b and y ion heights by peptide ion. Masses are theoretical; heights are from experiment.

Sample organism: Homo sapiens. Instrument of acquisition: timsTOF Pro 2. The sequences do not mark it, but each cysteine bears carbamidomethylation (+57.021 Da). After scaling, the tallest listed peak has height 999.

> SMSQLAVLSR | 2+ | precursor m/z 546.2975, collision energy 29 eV
* 262.15   98 y2
* 306.11   115 b3
* 375.24   466 y3
* 474.30   355 y4
* 545.34   746 y5
* 547.25   262 b5
* 618.29   209 b6
* 658.42   999 y6
* 786.48   546 y7
* 830.44   275 b8
* 873.52   808 y8
* 917.48   107 b9
* 1004.56   213 y9

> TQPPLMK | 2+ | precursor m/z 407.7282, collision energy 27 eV
* 230.11   195 b2
* 278.15   211 y2
* 391.24   121 y3
* 488.29   81 y4
* 585.34   999 y5
* 713.40   95 y6

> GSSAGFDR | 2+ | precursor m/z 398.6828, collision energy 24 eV
* 290.15   185 y2
* 360.15   146 b5
* 437.21   195 y3
* 494.24   999 y4
* 565.27   368 y5
* 652.30   524 y6
* 739.34   45 y7

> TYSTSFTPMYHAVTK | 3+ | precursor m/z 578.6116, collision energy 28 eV
* 248.16   178 y2
* 265.12   437 b2
* 347.23   481 y3
* 418.27   688 y4
* 473.74   326 y8^2
* 524.27   740 y9^2
* 555.32   414 y5
* 597.80   696 y10^2
* 641.32   770 y11^2
* 691.84   999 y12^2
* 718.39   192 y6
* 735.36   999 y13^2
* 816.89   451 y14^2
* 849.43   377 y7
* 946.48   681 y8
* 1047.53   621 y9
* 1281.63   414 y11

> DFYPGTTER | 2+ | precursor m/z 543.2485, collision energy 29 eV
* 263.10   205 b2
* 405.21   202 y3
* 426.17   327 b3
* 563.28   185 y5
* 660.33   999 y6
* 823.39   266 y7
* 970.46   147 y8

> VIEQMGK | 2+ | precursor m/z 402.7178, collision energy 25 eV
* 204.13   60 y2
* 335.17   183 y3
* 342.20   113 b3
* 463.23   137 y4
* 470.26   96 b4
* 592.28   999 y5
* 658.32   82 b6
* 705.36   421 y6

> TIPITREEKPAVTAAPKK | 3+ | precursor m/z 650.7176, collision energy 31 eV
* 372.26   67 y3
* 441.77   69 y9^2
* 443.30   84 y4
* 514.33   67 y5
* 570.34   14 y11^2
* 615.38   74 y6
* 634.86   61 y12^2
* 712.91   66 y13^2
* 714.45   31 y7
* 754.43   14 b14^2
* 763.44   110 y14^2
* 785.49   32 y8
* 789.95   52 b15^2
* 819.98   31 y15^2
* 838.47   51 b16^2
* 868.51   999 y16^2
* 882.54   120 y9
* 902.52   110 b17^2
* 925.05   31 y17^2
* 940.51   15 b8
* 1068.60   90 b9

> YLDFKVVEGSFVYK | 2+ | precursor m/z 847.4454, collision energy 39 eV
* 310.18   999 y2
* 392.18   999 b3
* 409.24   236 y3
* 539.25   659 b4
* 643.34   396 y5
* 667.34   679 b5
* 700.37   358 y6
* 766.41   707 b6
* 829.41   217 y7
* 865.48   481 b7
* 928.48   434 y8
* 1027.55   113 y9
* 1051.55   386 b9
* 1138.58   462 b10
* 1155.64   236 y10
* 1302.71   434 y11
* 1384.71   537 b12
* 1417.74   547 y12